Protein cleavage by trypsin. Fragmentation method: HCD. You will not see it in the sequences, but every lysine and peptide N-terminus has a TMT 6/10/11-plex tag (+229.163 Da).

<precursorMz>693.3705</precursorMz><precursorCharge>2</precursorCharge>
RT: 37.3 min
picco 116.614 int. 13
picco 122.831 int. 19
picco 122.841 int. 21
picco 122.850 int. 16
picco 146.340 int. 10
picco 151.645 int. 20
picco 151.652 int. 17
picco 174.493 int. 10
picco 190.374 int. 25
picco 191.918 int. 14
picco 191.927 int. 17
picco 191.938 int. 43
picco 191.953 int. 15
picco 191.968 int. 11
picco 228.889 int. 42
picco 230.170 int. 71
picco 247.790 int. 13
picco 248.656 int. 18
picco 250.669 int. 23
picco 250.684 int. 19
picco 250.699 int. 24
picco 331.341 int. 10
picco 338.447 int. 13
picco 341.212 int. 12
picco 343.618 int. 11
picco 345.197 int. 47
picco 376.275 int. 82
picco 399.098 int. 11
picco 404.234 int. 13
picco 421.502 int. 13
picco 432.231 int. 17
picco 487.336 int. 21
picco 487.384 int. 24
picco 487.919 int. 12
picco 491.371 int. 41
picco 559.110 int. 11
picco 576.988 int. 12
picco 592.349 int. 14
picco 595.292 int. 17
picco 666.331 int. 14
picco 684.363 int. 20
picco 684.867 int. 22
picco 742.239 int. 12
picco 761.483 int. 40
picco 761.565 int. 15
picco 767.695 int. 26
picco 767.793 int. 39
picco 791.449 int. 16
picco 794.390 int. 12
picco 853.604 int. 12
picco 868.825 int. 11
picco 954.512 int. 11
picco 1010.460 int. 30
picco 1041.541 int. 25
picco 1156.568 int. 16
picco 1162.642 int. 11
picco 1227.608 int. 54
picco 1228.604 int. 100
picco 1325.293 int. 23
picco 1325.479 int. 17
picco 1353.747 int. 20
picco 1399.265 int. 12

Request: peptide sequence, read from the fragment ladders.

With a charge of 2+, the precursor at m/z 693.3705 amounts to 1384.726 Da as a neutral molecule.

y series (read from the C-terminus; start 19.018, water plus a proton):
y1 376.275: +357.257 = K(+229.16)
y3 592.349: +216.074 = possibly C + L/I, or D + T, or E + S (order not shown)
y5 791.449: +199.100 = possibly A + Q (order not shown)
y6 954.512: +163.063 = Y
y7 1041.541: +87.029 = S
Last y ion to whole peptide (MH+): 344.19 = D with the terminal +229.16

b series, N-terminal end first, starting from the mass of a proton (1.007):
b1 345.197: +344.190 = D with the terminal +229.16
b2 432.231: +87.034 = S
b3 595.292: +163.061 = Y
b4 666.331: +71.039 = A
b5 794.390: +128.059 = Q
b7 1010.460: +216.070 = possibly D + T, or E + S (order not shown)
Last b ion to whole peptide (MH+, less water): 357.26 = K(+229.16)

Reading, N- to C-terminus: DSYAQ[216.070 Da]K (unresolved stretches are given as masses).

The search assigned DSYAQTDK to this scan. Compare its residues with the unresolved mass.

Gap 216.070 -> TD (216.075)
Calculated mass 1384.724 Da; observed 1384.726 Da.

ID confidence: 0.99
Explained peaks: 230.170 whole tag, 345.197 b1, 376.275 y1, 404.234 a2, 432.231 b2, 592.349 y3, 595.292 b3, 666.331 b4, 684.363 parent-H2O^2+, 684.867 parent-H2O^2+ iso1, 791.449 y5, 794.390 b5, 954.512 y6, 1010.460 b7, 1041.541 y7